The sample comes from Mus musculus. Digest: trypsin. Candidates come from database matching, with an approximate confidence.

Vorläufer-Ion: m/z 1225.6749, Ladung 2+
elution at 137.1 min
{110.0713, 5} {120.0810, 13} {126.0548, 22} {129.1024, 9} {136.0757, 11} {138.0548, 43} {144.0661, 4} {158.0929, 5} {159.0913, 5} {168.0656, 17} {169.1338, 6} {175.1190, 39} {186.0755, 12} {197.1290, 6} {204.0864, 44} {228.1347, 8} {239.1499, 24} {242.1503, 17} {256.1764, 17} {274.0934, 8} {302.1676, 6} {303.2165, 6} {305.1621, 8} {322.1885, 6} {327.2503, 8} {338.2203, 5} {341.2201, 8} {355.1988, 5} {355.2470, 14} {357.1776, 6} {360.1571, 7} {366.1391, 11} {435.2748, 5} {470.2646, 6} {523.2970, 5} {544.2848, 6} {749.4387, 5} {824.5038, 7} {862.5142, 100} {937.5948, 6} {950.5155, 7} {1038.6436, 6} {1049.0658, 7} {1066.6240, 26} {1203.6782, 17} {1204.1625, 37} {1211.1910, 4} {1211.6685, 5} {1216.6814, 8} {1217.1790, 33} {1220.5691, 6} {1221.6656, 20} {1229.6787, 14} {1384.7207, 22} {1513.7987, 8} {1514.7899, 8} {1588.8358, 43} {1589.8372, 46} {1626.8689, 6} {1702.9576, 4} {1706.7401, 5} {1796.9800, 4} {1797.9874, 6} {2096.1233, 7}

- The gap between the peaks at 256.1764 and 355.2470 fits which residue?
  Between the peaks lies a gap of 99.0706, matching valine (V), for which the residue mass is 99.0684.

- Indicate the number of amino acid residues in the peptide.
  Length: 21 residues.

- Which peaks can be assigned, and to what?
  175.1190 is y1+ +R, 322.1885 is y2+ +F, 435.2748 is y3+ +I, 749.4387 is y6+ +QSV, 862.5142 is y7+ +L, 1221.6656 is y10+ +PFD, 1384.7207 is y11+ +Y, 1513.7987 is y12+ +E, 1626.8689 is y13+ +I, 1796.9800 is y15+ +GI, 2096.1233 is y18+ +PTT, 256.1764 is b2+ +VR, 355.2470 is b3+ +V, 824.5038 is b8+, 937.5948 is b9+ +I, 1066.6240 is b10+ +E, 1229.6787 is b11+ +Y, 1588.8358 is b14+ +PFD, 158.0929 is y1-NH3+, 305.1621 is y2-NH3+, 239.1499 is b2-NH3+, 338.2203 is b3-NH3+, 1211.6685 is b11-H2O+, 327.2503 is a3+, 1216.6814 is precursor-H2O++, 1217.1790 is precursor-NH3++, 169.1338 is internal-VP-CO, 197.1290 is internal-VP, 242.1503 is internal-LQ, 357.1776 is internal-DLQ, 360.1571 is internal-PFD, 470.2646 is internal-PTTGI, 120.0810 is imm(F), 136.0757 is imm(Y), 1514.7899 is y12+ M+1, 1589.8372 is b14+ M+1, 1797.9874 is y15+ M+1

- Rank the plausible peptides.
  VRVPTTGIIEYPFDLQSVIFR
Confidence: 0.99
Also possible: none found